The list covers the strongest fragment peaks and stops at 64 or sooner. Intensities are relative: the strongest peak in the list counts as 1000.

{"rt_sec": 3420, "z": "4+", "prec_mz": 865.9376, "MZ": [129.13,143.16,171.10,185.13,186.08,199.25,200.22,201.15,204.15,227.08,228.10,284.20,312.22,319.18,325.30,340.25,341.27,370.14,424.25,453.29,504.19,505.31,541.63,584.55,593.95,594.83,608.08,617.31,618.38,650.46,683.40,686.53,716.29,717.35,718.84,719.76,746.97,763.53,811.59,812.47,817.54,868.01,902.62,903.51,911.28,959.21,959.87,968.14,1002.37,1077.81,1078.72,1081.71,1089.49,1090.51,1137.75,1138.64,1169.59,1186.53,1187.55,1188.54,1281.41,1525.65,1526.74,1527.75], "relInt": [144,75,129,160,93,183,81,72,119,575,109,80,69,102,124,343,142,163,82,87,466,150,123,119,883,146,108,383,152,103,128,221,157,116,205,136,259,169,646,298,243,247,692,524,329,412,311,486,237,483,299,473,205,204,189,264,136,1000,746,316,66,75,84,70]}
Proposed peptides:
  AVLGNKEHQSENGQEISLPELPSGQTVIGQDGK picked at isotope +1, 60%
  AVLGNKEHQSEN(deam)GQEISLPELPSGQTVIGQDGK, 20%
  another sequence or form, 20%
Observed mass: 3459.721 Da (M+1 peak)
Fragment ions, assuming the first:
| m/z | ion |
|---|---|
| 1186.53 | y12 |
| 593.95 | y12^2+ |
| 1187.55 | y12 iso1 |
| 902.62 | b17-18^2+ |
| 811.59 | b15^2+ |
| 968.14 | b18^2+ |
| 504.19 | y5 |
| 617.31 | y6 |
| 911.28 | b17^2+ |
| 959.87 | y27^3+ |
| 746.97 | b14^2+ |
| 868.01 | b16^2+ |
| 817.54 | y8 |
| 1089.49 | y11 |
| 1137.75 | b21^2+ |
| 763.53 | y15^2+ |
| 716.29 | y7 |
| 618.38 | y6 iso1 |
| 505.31 | y5 iso1 |
| 129.13 | y1-18 |
| 1169.59 | y12-17 |
| 171.10 | b2 |
| 204.15 | y2 |
| 608.08 | b17^3+ |
| 650.46 | y13^2+ |
| 319.18 | y3 |
| 1526.74 | y15 iso1 |
| 284.20 | b3 |
| 143.16 | a2 |
| 1525.65 | y15 |

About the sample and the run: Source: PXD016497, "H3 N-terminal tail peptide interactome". Organism of origin: Xenopus laevis. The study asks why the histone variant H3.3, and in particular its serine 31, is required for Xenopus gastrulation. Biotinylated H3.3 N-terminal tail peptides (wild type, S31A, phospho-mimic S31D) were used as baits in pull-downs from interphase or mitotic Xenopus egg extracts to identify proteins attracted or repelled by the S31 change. Sample details: material: egg extract; extract: biotinylated H3.3 N-terminal tail peptide pull-down, streptavidin beads. Proteolysis was carried out with trypsin. These are HCD spectra acquired on Orbitrap Fusion. The fragment scans are low resolution (about ±0.5 m/z).